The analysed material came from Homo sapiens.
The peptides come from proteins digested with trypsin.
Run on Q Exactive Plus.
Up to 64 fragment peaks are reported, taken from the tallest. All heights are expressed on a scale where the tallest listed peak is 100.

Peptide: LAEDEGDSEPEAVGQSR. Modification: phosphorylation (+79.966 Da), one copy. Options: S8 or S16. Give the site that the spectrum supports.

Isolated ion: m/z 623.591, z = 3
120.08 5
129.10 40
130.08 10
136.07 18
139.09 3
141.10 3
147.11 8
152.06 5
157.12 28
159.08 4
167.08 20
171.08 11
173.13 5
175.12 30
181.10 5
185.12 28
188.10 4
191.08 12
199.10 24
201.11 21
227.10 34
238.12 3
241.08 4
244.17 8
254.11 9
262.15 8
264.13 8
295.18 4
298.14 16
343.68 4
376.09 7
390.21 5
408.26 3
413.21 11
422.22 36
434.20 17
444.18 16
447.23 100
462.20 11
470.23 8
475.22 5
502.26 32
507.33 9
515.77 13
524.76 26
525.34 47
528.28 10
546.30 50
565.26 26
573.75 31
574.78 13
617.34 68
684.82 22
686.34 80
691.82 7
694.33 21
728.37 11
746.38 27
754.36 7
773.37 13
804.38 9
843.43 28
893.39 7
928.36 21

S8 accounts for y(4) at 447.23, y(5) at 546.30 and y(6) at 617.34, which S16 cannot do. The modification resides on S8; written in full, LAEDEGDS[+79.9663]EPEAVGQSR.

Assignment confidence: 99%
What each peak is: {"y(1)": 175.12, "y(2)": 262.15, "y(3)": 390.21, "y(4)": 447.23, "y(5)": 546.30, "y(6)": 617.34, "y(7)": 746.38, "y(8)": 843.43, "y(8) 2+": 422.22, "y(7)-H2O": 728.37, "y(8)-H2O 2+": 413.21, "b(9)-H3PO4": 928.36, "int PEA": 298.14}